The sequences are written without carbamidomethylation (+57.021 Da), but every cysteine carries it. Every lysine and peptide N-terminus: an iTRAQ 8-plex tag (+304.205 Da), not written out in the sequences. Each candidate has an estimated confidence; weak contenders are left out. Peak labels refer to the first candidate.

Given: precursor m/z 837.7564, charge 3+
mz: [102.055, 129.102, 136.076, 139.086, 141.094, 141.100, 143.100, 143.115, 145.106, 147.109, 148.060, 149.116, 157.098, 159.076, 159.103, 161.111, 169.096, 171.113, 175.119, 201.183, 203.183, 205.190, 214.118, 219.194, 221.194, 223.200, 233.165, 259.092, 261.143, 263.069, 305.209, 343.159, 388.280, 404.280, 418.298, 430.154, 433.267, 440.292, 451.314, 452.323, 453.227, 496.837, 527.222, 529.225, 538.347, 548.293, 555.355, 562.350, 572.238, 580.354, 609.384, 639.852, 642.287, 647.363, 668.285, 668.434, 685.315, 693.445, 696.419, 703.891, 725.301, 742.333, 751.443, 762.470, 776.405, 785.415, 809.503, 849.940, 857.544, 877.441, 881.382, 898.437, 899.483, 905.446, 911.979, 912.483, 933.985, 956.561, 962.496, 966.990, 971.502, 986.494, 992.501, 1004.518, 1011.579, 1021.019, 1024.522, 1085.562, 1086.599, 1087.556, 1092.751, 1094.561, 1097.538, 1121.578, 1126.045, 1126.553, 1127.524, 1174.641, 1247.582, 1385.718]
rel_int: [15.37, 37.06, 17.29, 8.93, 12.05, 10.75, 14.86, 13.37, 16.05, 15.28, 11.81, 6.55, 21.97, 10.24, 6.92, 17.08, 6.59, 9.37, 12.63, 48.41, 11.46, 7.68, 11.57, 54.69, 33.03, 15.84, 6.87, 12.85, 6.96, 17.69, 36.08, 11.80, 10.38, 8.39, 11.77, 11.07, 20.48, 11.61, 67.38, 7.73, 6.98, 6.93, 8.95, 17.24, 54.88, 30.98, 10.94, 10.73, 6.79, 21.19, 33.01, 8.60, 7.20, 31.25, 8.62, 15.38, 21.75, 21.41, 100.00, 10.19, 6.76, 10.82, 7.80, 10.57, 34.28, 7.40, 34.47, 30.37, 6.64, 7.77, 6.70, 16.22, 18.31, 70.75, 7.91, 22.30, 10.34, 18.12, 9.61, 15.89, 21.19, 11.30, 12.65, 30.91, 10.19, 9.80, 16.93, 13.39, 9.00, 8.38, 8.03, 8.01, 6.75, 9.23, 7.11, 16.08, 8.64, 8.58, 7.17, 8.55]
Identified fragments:
| m/z | ion |
|---|---|
| 102.055 | immonium E |
| 136.076 | immonium Y |
| 148.060 | y1 |
| 261.143 | y2 |
| 305.209 | tag ion |
| 433.267 | b1 |
| 548.293 | b2 |
| 647.363 | b3 |
| 776.405 | b4 |
| 905.446 | b5 |
| 966.990 | b11^2 |
| 986.494 | b6-18 |
| 1004.518 | b6 |
| 1011.579 | y6 |
| 1087.556 | b7-64 |
| 1097.538 | b13^2 |
| 1126.045 | b14^2 |
| 1126.553 | b14^2+i |
| 1174.641 | y7 |
Rank 1: QDVEEVM[Oxidation]DAYKNFGIE
Assignment confidence: 99%
Chemical formula: C96[13C]14H171N25[15N]2O37S; Cleavages seen: 12 of 15; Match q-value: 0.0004; Residues the ladder does not order: M7-A9, N12-F13

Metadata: The sample originates from Phaeodactylum tricornutum. Experimental condition: material: cells. The protease used was trypsin. MS/MS acquired on LTQ Orbitrap Velos.